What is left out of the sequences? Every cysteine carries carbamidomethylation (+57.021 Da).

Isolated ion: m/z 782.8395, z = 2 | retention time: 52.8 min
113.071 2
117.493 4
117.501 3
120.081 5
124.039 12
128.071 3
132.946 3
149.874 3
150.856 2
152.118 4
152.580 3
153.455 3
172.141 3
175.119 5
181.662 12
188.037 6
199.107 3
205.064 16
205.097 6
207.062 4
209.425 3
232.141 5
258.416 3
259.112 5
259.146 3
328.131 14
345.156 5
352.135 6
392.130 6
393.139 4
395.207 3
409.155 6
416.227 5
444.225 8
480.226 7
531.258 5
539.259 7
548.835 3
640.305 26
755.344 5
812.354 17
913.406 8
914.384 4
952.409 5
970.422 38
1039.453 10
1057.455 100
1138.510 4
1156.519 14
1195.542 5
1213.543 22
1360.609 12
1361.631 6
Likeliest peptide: GM[Oxidation]FGVSGTGDTSGYGR, 99%
Modified residues: oxidation on M2 | Formula: C64H97N19O25S | Bond coverage: 12 of 15 | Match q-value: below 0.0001 | Species: Mycobacterium tuberculosis | Residues the ladder does not order: G1-M2, G9-D10, S12-G13
Peak identities:
y1+ +R	175.12
y2+ +G	232.14
y3+ +Y	395.21
y5+ +SG	539.26
y6+ +T	640.31
y8+ +GD	812.35
y9+ +T	913.41
y10+ +G	970.42
y11+ +S	1057.46
y12+ +V	1156.52
y13+ +G	1213.54
y14+ +F	1360.61
b2+ +GM[Oxidation]	205.06
b3+ +F	352.14
b4+ +G	409.16
y10-H2O+	952.41
y11-H2O+	1039.45
y12-H2O+	1138.51
y13-H2O+	1195.54
b4-CH4SO+	345.16
b5-CH4SO+	444.23
b6-CH4SO+	531.26
int(FG)	205.10
imm F	120.08

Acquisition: Derived from Mycobacterium tuberculosis H37Rv. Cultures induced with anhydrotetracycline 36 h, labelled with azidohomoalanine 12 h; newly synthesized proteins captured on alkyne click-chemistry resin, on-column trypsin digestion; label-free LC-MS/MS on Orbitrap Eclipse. Digest: trypsin. The spectra were recorded on Orbitrap Eclipse.